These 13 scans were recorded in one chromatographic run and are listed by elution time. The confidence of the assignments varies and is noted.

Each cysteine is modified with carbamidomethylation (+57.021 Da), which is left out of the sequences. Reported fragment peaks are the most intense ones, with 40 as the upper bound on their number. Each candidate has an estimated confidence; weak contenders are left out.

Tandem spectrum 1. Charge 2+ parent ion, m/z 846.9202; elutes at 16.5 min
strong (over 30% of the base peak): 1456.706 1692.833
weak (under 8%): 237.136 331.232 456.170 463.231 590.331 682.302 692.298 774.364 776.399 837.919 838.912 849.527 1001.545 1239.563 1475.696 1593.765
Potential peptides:
1. VHPENDPKGEGMAIAK, probability 0.99
PTMs: none; Formula: C72H117N21O24S; Error: -2.5 ppm; Matched intensity: 96%; From protein: Ketol-acid reductoisomerase (NADP(+)) (ilvC, P58256)
What each peak is:
ion	m/z
p	1692.833
y_14	1456.706
y_10	1001.545
b_6	692.298
y_15	1593.765
b_14	1475.696
int. PEND	456.170
y_8	776.399
p-H2O++	837.919
y_3	331.232
y_6	590.331
b_4	463.231
b_2	237.136

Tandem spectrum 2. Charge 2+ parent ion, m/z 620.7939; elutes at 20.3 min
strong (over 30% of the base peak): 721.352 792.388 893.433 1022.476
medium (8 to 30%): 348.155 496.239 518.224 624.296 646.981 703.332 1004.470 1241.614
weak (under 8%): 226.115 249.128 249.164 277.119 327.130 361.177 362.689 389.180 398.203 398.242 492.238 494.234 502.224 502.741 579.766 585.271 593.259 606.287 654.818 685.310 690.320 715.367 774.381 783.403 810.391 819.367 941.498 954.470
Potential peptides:
1. AFETAPQYEGK, probability 0.99
PTMs: none; Formula: C56H81N13O19; Error: -3.2 ppm; Matched intensity: 78%; From protein: Ketol-acid reductoisomerase (NADP(+)) (ilvC, P58256)
What each peak is:
ion	m/z
y_6	721.352
y_8	893.433
y_9	1022.476
y_7	792.388
int. PQYE	518.224
y_4	496.239
y_9-H2O	1004.470
y_6-H2O	703.332
b_3	348.155
y_5	624.296
int. PQY	389.180
b_5-H2O	502.224
int. TAPQ	398.203
y_7-H2O	774.381
y_10++	585.271
y_6++	361.177
int. FE	277.119
y_9-H2O++	502.741
y_5-H2O	606.287

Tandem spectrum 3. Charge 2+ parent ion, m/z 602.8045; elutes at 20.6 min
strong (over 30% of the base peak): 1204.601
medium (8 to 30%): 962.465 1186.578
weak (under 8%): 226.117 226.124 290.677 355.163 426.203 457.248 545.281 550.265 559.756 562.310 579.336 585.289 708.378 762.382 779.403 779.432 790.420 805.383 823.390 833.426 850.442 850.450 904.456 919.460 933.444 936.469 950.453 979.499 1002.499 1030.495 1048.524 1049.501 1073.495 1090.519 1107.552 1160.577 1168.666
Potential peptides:
1. PQEAAEFTRR, probability 0.99
PTMs: none; Formula: C51H81N17O17; Error: -4.3 ppm; Matched intensity: 75%; From protein: Transketolase 1 (tktA, P27302)
What each peak is:
ion	m/z
p	1204.601
y_8-NH3	962.465
y_9	1107.552
y_8	979.499
y_9-NH3	1090.519
y_7	850.450
y_7-NH3	833.426
b_3	355.163
b_9	1030.495
y_4-NH3	562.310
y_6-NH3	762.382
y_4	579.336
b_4	426.203
b_2	226.117
y_6	779.403
y_5	708.378
a_9	1002.499
y_9-H2O++	545.281

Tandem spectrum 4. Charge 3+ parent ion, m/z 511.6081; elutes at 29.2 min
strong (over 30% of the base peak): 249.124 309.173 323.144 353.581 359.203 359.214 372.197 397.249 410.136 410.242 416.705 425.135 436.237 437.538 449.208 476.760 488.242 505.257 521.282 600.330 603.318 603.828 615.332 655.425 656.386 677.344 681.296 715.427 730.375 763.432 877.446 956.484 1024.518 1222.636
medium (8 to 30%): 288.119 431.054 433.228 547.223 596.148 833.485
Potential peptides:
1. NVPVVFFNKEPSR, probability 0.99
PTMs: none; Formula: C71H109N19O19; Error: -8.0 ppm; Matched intensity: 31%; From protein: D-galactose/methyl-galactoside binding periplasmic protein MglB (mglB, P0AEE5)
What each peak is:
ion	m/z
y_6	730.375
y_7	877.446
y_8	1024.518
y_4	488.242
b_6	656.386
y_3	359.203
y_10-NH3++	603.318
y_10	1222.636
b_4	410.242

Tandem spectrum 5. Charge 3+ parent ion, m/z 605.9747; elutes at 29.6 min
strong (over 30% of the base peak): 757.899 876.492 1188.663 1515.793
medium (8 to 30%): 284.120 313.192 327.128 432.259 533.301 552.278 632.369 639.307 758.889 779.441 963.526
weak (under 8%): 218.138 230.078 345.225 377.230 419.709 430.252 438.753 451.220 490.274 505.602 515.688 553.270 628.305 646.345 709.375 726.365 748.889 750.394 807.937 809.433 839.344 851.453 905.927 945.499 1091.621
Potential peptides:
1. N(deam)SVPNDPKSPFVTSGIR, probability 0.70
2. NSVPNDPKSPFVTSGIR with an M+1 precursor, probability 0.05
Either deamidation, or the instrument picked a heavier isotope.
What each peak is (top candidate):
ion	m/z
y_14++	757.899
y_11	1188.663
y_8	876.492
y_5	533.301
int. PND	327.128
int. PNDPKS	639.307
y_6	632.369
y_9	963.526
y_7	779.441
b_3-H2O	284.120
y_4	432.259
int. PNDPK	552.278
y_14+++	505.602
y_8++	438.753
y_14-H2O++	748.889
y_3	345.225
y_13++	709.375
y_10	1091.621
int. ND	230.078
y_9-H2O	945.499

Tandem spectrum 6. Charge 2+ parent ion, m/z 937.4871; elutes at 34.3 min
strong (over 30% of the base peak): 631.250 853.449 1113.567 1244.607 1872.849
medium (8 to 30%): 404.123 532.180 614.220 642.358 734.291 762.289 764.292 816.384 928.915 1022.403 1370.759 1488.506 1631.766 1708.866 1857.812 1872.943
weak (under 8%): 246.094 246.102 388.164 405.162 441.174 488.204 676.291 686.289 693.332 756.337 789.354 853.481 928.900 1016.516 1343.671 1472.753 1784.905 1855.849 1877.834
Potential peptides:
1. VVINKDTTTIIDGVGEEA, probability 0.85
PTMs: none; Formula: C80H136N20O31; Error: -4.5 ppm; Matched intensity: 6%; From protein: Chaperonin GroEL (groEL, P0A6F7)
What each peak is:
ion	m/z
b_13	1370.759
y_4	405.162
y_8	789.354
b_8-H2O	853.481
y_7	676.291
b_17	1784.905

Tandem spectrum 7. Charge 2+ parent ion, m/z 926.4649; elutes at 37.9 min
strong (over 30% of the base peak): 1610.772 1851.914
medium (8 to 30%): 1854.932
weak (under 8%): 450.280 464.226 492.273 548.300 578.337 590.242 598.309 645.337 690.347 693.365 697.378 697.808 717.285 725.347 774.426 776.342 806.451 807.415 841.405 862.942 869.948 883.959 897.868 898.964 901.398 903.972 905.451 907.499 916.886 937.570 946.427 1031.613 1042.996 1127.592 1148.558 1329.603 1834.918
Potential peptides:
1. AGLPGAEEGYTLDQFRK, probability 0.90
PTMs: none; Formula: C82H126N22O27; Error: -0.6 ppm; Matched intensity: 72%; From protein: Mannonate dehydratase (uxuA, Q8XEG9)
What each peak is:
ion	m/z
p	1851.914
y_14	1610.772
y_4	578.337
y_7	907.499
y_5	693.365
y_9	1127.592
y_6	806.451
b_8	725.347
y_3	450.280

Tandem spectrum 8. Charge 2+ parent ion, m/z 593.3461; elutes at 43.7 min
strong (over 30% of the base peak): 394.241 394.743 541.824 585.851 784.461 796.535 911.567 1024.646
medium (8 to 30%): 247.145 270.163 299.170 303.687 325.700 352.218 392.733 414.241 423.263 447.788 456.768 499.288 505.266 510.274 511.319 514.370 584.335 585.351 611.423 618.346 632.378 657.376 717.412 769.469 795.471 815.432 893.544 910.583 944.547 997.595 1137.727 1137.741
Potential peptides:
1. LGANLVLTEGAK, probability 0.80
What each peak is:
ion	m/z
y_6	618.346
y_7	717.412
p-H2O++	584.335
y_5	505.266
y_10-H2O++	499.288
y_9	944.547

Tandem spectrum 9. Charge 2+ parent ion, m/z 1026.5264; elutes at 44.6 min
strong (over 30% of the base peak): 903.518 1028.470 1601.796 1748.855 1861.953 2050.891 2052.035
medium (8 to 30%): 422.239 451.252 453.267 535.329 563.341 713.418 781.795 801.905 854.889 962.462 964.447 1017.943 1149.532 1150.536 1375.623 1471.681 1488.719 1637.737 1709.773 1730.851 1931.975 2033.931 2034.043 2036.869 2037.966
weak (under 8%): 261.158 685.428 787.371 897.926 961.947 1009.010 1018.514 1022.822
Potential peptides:
1. GGYVLKDCAGQPELIFIAT, probability 0.90
PTMs: only the fixed ones; Formula: C93H146N22O28S; Error: -0.7 ppm; Matched intensity: 52%; From protein: Transketolase 1 (tktA, P27302)
What each peak is:
ion	m/z
p	2052.035
b_16	1748.855
b_17	1861.953
b_15	1601.796
y_8	903.518
b_11 iso1	1150.536
b_11	1149.532
b_16-H2O	1730.851
b_14	1488.719
y_4	451.252
b_9	964.447
int. PELIFI	713.418
b_14-NH3	1471.681
int. PELI	453.267
b_13	1375.623

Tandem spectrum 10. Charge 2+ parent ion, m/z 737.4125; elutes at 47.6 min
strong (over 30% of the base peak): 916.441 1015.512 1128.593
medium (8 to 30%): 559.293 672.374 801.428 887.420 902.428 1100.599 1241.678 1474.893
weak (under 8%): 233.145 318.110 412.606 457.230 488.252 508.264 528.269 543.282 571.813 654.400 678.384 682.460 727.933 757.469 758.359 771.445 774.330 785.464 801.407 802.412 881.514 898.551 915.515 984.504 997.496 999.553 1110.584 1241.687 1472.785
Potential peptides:
1. LKDMALEDVLIIT, probability 0.99
PTMs: none; Formula: C66H116N14O21S; Error: -3.8 ppm; Matched intensity: 64%; From protein: Large ribosomal subunit protein uL4 (rplD, P60725)
What each peak is:
ion	m/z
b_10	1128.593
b_9	1015.512
b_8	916.441
b_11	1241.678
b_6	672.374
a_10	1100.599
b_5	559.293
b_9++	508.264
b_4	488.252
int. LEDV	457.230
b_9-H2O	997.496
int. DMA	318.110
b_7	801.407
b_10-H2O	1110.584

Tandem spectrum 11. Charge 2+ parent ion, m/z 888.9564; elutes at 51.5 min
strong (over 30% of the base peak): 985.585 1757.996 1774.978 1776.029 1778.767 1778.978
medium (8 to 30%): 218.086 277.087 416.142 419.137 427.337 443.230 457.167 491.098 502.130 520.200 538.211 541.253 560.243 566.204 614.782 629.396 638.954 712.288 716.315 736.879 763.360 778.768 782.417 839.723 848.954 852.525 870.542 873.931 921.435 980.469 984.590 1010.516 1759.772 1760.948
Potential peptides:
1. SESDFQVNQLLDILR, probability 0.70
What each peak is:
ion	m/z
b_5	566.204
a_5	538.211
y_8	984.590
y_7	870.542
b_4	419.137
y_7-H2O	852.525
y_5	629.396

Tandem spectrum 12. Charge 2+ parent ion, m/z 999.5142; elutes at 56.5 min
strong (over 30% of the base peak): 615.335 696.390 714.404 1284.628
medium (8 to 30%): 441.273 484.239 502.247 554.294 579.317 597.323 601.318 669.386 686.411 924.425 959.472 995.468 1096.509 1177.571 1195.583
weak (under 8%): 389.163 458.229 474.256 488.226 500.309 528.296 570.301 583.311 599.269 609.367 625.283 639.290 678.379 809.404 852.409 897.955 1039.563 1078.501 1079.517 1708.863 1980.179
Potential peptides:
1. SSVDILVPDLPESVADATVA, probability 0.90
PTMs: none; Formula: C87H144N20O33; Error: -3.3 ppm; Matched intensity: 67%; From protein: Dihydrolipoyllysine-residue succinyltransferase component of 2-oxoglutarate dehydrogenase complex (sucB, P0AFG7)
What each peak is:
ion	m/z
b_7	714.404
y_13	1284.628
b_6	615.335
b_7-H2O	696.390
b_6-H2O	597.323
b_5	502.247
a_7	686.411
y_10	959.472
int. VDIL	441.273
b_5-H2O	484.239
b_17	1708.863
int. PESVAD	599.269
b_10	1039.563
y_5-H2O	458.229
a_5	474.256
b_4	389.163

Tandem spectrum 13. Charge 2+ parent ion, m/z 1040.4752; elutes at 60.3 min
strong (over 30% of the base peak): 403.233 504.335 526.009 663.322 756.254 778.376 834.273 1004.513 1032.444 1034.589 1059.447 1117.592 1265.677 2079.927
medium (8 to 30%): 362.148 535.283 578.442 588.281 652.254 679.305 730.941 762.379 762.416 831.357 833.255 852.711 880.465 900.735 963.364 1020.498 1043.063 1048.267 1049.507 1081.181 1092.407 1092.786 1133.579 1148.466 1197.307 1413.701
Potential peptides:
1. DMVDDEELLELVEM(ox)EVR, probability 0.55
2. DM(ox)VDDEELLELVEMEVR, probability 0.30
Positional isomers that this scan does not fully resolve.
From protein: Elongation factor Tu (tufA, P0A6N3)
What each peak is (top candidate):
ion	m/z
p	2079.927
b_7	834.273
y_6	778.376
y_3	403.233
y_8	1020.498
y_9	1133.579
y_5	679.305

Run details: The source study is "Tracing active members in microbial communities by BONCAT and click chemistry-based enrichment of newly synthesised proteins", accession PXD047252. Organisms in this study: Saccharomyces cerevisiae and Escherichia coli str. K-12 substr. W3110. The study develops a workflow to enrich newly synthesised proteins labelled by BONCAT (azidohomoalanine) using click chemistry and streptavidin affinity capture for metaproteomics. It was tested on a mixture of AHA-labelled E. coli shifted from glucose to lactose and unlabelled yeast. It was then applied to a laboratory biogas reactor community shifted from glucose to ethanol. Protease: trypsin. Acquired on Bruker Daltonics timsTOF series.